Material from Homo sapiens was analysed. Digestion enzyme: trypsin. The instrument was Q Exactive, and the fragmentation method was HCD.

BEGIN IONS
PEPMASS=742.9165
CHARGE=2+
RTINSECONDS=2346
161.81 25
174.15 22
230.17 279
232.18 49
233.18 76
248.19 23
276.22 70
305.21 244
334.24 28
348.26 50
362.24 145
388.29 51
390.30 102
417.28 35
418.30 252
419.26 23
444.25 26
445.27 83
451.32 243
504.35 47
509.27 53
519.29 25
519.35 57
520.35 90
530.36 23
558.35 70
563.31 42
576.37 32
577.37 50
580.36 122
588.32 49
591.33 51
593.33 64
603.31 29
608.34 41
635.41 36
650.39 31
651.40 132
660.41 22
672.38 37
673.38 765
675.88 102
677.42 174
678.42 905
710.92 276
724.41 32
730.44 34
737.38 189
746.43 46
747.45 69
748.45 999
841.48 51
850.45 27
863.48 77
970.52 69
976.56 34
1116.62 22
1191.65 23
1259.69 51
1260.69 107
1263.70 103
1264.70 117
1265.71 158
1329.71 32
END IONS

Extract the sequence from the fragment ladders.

Taking the precursor at m/z 742.9165 with its charge of 2+, we get a neutral mass of 1483.818 Da.

For the y series, read from the C-terminus and start from water plus a proton (19.018):
y1 451.32: +432.30 = K(+304.21)
y2 580.36: +129.04 = E
y3 651.40: +71.04 = A
y4 748.45: +97.05 = P
y5 863.48: +115.03 = D
y6 976.56: +113.08 = L/I
Remainder from the last y ion to MH+: 508.27 = a mass that would fit G + M(+15.99), after taking off the terminal +304.21

b ladder, read from the N-terminal end, beginning with a proton (1.007):
b1 362.24: +361.23 = G with the terminal +304.21
b2 509.27: +147.03 = M(+15.99)
b4 737.38: +228.11 = a mass that would fit D + L/I, or E + V, or M + P

Record: peptide (tmtpro)-GM(ox)LDPAEK(tmtpro), matched; mass 1483.820 Da, calculated. Telling L from I takes more than these masses.

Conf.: near certain
What each peak is: y1 = 451.32, y2 = 580.36, y3 = 651.40, y4 = 748.45, y5 = 863.48, y6 = 976.56, b1 = 362.24, b2 = 509.27, b4 = 737.38, y4-H2O = 730.44, b2-CH4SO = 445.27, b3-CH4SO = 558.35, b4-CH4SO = 673.38, b6-CH4SO = 841.48, b7-CH4SO = 970.52, a1 = 334.24, precursor-CH4SO++ = 710.92, intact tag = 305.21